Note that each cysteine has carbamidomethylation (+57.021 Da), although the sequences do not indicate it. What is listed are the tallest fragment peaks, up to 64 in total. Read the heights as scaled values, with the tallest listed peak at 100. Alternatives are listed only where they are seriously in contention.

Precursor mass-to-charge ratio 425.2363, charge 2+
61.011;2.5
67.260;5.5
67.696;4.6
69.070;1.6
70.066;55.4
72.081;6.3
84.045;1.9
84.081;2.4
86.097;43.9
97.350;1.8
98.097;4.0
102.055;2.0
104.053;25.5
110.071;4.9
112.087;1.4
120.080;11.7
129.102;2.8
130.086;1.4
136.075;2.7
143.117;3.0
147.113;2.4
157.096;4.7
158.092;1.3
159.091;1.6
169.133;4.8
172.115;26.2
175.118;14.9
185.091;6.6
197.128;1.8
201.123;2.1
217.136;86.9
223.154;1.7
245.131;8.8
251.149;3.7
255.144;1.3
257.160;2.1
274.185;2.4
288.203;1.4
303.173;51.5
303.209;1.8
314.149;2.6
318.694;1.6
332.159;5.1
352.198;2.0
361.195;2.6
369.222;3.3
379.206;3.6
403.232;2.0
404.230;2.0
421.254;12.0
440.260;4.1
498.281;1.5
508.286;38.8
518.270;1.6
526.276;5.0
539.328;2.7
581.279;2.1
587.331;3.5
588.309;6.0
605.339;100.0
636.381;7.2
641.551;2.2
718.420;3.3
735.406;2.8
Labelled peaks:
175.118 → y1
274.185 → y2
421.254 → y3
508.286 → y4
605.339 → y5
303.173 → y5++
718.420 → y6
245.131 → b2
158.092 → y1-NH3
257.160 → y2-NH3
404.230 → y3-NH3
587.331 → y5-H2O
588.309 → y5-NH3
217.136 → a2
157.096 → int. PS-CO
185.091 → int. PS
314.149 → int. PSF-H2O
332.159 → int. PSF
70.066 → P immonium
72.081 → V immonium
86.097 → L/I immonium
104.053 → M immonium
112.087 → R-NH3 immonium
120.080 → F immonium
Leading candidate: MLPSFVR, very strong, 99%
Chemical formula: C39H64N10O9S
Precursor error: +0.2 ppm
Bonds covered: 6 of 6
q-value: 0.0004
From protein: hexokinase (HK1, A0A8C0PYV8)
Taxon: Canis lupus
Observed mass: 848.458 Da
Residues the ladder does not order: none

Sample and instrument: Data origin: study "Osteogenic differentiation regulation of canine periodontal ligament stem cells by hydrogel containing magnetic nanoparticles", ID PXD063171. Sample origin: Canis lupus lupus. Proteins extracted in urea/TEAB with protease inhibitor (EasyPep kit), reduced with TCEP, alkylated with iodoacetamide, digested 3 h, cleaned up, dried and resuspended in 0.1% formic acid; analysed on a Q Exactive. Sample conditions: material: periodontal ligament stem cells. Cleavage enzyme: trypsin. These spectra were measured on Q Exactive.